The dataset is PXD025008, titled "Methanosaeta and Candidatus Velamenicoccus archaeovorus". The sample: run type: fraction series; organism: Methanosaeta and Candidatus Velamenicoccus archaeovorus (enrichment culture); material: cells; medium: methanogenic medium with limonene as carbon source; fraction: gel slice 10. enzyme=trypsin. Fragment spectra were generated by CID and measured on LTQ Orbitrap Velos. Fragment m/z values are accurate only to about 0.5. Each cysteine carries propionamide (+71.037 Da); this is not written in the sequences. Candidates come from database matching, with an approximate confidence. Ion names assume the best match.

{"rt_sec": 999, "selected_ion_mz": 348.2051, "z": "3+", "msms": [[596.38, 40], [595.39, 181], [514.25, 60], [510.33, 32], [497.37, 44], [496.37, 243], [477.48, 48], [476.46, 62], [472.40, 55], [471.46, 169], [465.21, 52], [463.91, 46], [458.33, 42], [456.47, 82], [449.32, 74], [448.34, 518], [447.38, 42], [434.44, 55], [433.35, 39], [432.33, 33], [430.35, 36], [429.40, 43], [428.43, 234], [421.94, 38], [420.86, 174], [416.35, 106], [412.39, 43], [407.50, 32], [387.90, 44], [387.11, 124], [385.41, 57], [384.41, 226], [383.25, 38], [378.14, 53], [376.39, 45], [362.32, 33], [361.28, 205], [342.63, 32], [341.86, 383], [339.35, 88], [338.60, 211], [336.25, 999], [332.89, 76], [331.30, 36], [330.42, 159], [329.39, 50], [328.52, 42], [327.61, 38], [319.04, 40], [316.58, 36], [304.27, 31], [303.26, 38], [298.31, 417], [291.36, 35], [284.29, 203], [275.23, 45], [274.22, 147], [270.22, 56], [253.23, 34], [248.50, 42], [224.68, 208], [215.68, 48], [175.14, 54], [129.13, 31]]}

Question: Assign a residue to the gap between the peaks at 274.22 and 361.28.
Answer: They sit 87.06 apart, and that matches serine (S) (residue mass 87.03).

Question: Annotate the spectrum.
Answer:
y1: 175.14
y2: 274.22
y3: 361.28
y4: 448.34
y4²⁺: 224.68
y6²⁺: 338.60
y7²⁺: 387.11
b2: 270.22
b4: 496.37
b5: 595.39
b5²⁺: 298.31
b6²⁺: 341.86
y8-H2O²⁺: 456.47
b2-NH3: 253.23
a3: 339.35
y3 13C: 362.32
y4 13C: 449.32
b4 13C: 497.37
b5 13C: 596.38

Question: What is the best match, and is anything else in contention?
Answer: IRPEVSSVR
Confidence: secure
Alternative assignments: nothing close

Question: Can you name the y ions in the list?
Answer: y1, y2, y3, y4, y6 and y7.

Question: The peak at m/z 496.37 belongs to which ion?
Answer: The signal at m/z 496.37 corresponds to b4, namely the first 4 residues (IRPE), charge 1+.